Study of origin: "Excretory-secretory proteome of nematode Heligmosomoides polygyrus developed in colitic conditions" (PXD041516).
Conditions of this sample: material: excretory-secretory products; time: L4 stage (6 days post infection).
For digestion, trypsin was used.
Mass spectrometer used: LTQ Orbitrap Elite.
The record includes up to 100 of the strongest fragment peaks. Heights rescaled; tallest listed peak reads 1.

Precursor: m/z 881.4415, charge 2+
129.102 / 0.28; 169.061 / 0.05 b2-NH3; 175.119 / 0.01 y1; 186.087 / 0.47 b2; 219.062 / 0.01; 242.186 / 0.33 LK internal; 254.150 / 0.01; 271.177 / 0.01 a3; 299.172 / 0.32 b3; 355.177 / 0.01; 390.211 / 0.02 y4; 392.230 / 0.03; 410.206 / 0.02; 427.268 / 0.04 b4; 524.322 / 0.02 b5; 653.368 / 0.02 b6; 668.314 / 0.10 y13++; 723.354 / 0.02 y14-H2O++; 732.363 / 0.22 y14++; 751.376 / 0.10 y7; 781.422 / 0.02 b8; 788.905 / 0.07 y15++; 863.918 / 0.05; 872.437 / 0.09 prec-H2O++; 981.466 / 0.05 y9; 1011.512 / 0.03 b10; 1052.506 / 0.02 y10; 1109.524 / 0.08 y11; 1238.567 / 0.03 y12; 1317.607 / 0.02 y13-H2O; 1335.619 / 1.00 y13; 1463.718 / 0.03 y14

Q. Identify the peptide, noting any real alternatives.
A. GQLKPEGATEPTYGASR
Confidence in the match: very high